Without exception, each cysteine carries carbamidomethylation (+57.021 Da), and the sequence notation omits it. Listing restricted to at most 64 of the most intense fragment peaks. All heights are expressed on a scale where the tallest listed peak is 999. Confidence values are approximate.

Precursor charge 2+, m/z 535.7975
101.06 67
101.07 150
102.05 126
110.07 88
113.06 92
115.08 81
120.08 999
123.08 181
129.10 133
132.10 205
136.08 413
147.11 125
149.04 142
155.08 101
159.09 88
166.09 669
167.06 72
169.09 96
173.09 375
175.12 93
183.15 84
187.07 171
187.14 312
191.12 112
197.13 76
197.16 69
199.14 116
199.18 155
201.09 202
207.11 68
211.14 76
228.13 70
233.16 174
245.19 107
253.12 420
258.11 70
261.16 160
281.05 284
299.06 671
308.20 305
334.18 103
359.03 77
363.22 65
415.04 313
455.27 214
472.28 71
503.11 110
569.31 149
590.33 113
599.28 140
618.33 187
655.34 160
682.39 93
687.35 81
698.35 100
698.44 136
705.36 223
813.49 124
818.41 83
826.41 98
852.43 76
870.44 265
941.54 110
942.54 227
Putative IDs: {"ADAPPFVQIL": "very strong, 99%"}
Elemental formula: C51H79N11O14 | Precursor neutral mass: 1069.580 Da | Order not fixed by the main ion series: A1-D2, P4-F6
Fragment matches: 120.08: immonium F; 132.10: y1; 187.07: b2; 101.07: immonium Q; 599.28: b6; 813.49: y7; 245.19: y2; 698.35: b7; 826.41: b8; 258.11: b3

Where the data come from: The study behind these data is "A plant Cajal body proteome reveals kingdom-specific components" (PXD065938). The sample was sourced from Nicotiana benthamiana. The sample: material: leaf nuclear fractions and isolated Cajal bodies; extract: fluorescence-activated sorted nuclei and particles, crosslink reversed; method: label-free, Orbitrap Exploris 480, top20 HCD; pooled peak list. The digestion used trypsin. The software merged each recognised isotope cluster into one peak at charge 1.